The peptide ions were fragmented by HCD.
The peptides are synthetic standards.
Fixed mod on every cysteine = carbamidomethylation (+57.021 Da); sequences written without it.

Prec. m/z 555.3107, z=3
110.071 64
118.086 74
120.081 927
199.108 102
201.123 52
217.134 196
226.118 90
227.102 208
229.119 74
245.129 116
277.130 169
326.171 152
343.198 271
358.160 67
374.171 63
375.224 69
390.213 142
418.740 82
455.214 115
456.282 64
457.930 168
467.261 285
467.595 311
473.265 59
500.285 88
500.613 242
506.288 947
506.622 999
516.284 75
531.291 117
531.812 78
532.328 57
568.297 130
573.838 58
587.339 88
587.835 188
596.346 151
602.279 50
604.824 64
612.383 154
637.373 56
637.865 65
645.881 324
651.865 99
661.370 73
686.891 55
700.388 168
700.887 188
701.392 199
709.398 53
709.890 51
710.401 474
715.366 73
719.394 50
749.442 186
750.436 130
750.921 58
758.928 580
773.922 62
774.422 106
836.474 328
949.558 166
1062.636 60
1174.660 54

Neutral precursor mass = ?
The m/z less the proton mass (1.00728), all multiplied by 3, is 1662.910 Da.

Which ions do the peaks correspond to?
{"118.086": "y1 +V", "343.198": "y3 +PQ", "456.282": "y4 +L", "612.383": "y5 +R", "749.442": "y6 +H", "375.224": "y6 2+", "836.474": "y7 +S", "418.740": "y7 2+", "949.558": "y8 +L", "1062.636": "y9 +L", "596.346": "y10 2+ +E", "645.881": "y11 2+ +V", "710.401": "y12 2+ +E", "758.928": "y13 2+ +P", "506.288": "y13 3+", "245.129": "b2 +FP", "374.171": "b3 +E", "602.279": "b5 +VE", "715.366": "b6 +L", "604.824": "b10 2+", "661.370": "b11 2+ +L", "709.890": "b12 2+ +P", "773.922": "b13 2+ +Q", "229.119": "y2-NH3", "326.171": "y3-NH3", "1174.660": "y10-NH3", "587.339": "y10-H2O 2+", "587.835": "y10-NH3 2+", "637.373": "y11-NH3 2+", "700.887": "b12-H2O 2+", "217.134": "a2", "199.108": "PE-CO internal", "201.123": "LS internal", "226.118": "PQ internal", "227.102": "PE internal", "358.160": "EVE internal", "455.214": "PEVE internal", "568.297": "PEVEL internal", "110.071": "imm H", "120.081": "imm F", "506.622": "y13 3+ 13C", "701.392": "b12-H2O 2+ 13C", "774.422": "b13 2+ 13C"}

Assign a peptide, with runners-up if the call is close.
FPEVELLSHRLPQV [near certain, 99%]